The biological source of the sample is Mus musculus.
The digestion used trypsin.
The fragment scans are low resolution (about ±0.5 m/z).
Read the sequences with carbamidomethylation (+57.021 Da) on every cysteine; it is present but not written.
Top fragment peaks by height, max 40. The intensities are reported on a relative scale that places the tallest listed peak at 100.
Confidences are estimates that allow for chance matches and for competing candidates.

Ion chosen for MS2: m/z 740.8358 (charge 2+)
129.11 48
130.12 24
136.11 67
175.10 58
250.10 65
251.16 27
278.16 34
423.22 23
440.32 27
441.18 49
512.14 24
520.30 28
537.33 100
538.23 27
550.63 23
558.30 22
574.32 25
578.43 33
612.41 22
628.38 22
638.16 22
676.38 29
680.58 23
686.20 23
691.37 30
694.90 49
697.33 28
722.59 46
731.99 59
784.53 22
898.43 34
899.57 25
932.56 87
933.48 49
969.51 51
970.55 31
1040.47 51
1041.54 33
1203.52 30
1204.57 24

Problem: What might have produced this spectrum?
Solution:
  NYYAANSCPPPAR, probability 99%

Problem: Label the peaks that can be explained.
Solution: y5 537.33, Imm-Y 136.11, a2 250.10, precursor-H2O++ 731.99, y1 175.10, y10 1040.47, y9 969.51, b3 441.18, y8 898.43, b2 278.16, y10 isotope 1041.54, y9 isotope 970.55, y11 1203.52, y6 or b6 697.33, y5-NH3 520.30, y5 isotope 538.23, y4 440.32, y8 isotope 899.57, y11 isotope 1204.57, b4 512.14, b3-H2O or y4-NH3 423.22, y7 784.53